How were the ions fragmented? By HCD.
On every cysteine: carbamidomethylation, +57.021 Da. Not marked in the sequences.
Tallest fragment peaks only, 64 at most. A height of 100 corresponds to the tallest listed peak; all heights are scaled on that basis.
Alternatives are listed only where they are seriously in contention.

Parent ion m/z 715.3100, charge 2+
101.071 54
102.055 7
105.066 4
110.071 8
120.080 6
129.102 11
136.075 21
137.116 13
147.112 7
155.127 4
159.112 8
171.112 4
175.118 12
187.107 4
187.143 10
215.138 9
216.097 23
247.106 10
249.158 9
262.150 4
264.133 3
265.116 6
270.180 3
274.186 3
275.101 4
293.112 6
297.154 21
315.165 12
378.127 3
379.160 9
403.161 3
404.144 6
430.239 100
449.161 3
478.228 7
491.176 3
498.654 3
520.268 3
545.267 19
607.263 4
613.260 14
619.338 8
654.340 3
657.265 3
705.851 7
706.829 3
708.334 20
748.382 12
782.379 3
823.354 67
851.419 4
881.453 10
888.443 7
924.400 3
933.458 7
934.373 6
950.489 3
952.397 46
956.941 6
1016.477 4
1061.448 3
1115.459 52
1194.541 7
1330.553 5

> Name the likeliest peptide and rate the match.
1) VSQYEN(deam)YDPASR (confident)

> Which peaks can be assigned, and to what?
175.118 is y1, 262.150 is y2, 430.239 is y4, 545.267 is y5, 708.334 is y6, 823.354 is y7, 952.397 is y8, 1115.459 is y9, 1330.553 is y11, 187.107 is b2, 315.165 is b3, 478.228 is b4, 613.260 is y10-H2O(2+), 657.265 is y11-NH3(2+), 297.154 is b3-H2O, 159.112 is a2, 216.097 is internal SQ, 265.116 is internal YE-CO, 275.101 is internal YE-H2O, 293.112 is internal YE, 379.160 is internal SQY, 491.176 is internal N(deam)YDP, 101.071 is immonium Q, 102.055 is immonium E, 136.075 is immonium Y